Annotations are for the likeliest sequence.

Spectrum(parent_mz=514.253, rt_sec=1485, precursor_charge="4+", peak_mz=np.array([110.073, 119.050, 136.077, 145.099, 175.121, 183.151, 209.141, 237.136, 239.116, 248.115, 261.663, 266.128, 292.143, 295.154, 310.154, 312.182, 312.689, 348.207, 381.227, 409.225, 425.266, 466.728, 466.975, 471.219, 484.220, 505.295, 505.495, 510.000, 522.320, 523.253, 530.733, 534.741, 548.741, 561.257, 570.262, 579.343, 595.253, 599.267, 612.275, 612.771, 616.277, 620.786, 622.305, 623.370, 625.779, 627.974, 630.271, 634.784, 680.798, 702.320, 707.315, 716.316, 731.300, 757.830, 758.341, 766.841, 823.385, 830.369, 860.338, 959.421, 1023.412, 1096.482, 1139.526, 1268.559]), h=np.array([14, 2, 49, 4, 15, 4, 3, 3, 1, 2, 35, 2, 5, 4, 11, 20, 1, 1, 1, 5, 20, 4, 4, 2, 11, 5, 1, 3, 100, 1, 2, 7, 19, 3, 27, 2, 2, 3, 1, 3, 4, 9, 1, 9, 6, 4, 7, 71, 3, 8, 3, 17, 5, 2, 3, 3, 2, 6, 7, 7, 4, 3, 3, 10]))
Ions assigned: imm(H) (110.07); imm(Y) (136.08); a2 (145.10); y1 (175.12); internal HV-CO (209.14); internal HV (237.14); internal TH (239.12); y4(2+) (261.66); b3-H2O (292.14); y2-NH3 (295.15); b3 (310.15); y2 (312.18); internal PLH (348.21); a4 (381.23); b4 (409.23); y3 (425.27); y4-NH3 (505.30); prec-NH3(4+) (510.00); y4 (522.32); b10-H2O(2+) (561.26); b10(2+) (570.26); y5 (623.37); b11-H2O(2+) (625.78); y15(3+) (627.97); b11(2+) (634.78); b12-H2O(2+) (707.32); b12(2+) (716.32); b13-H2O(2+) (757.83); b13(2+) (766.84); y13(2+) (823.39); b10 (1139.53); b11 (1268.56)
Candidate: ATHVNTRDEDEYTPLHR
Chance of being right: 99%
Other possibilities: none
Modifications: none
Chemical formula: C86H132N28O31
Explained intensity: 76%
Bond coverage: 10 of 16
Protein match: Ankyrin repeat domain-containing protein 49 (ANKRD49, Q8WVL7)
Protein positions: 98-114
Organism: Homo sapiens
Stretches of unproven order: A1-T2, N5-D10

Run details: The specimen is from Homo sapiens. The digest was prepared with trypsin. For these spectra the fragmentation method was HCD.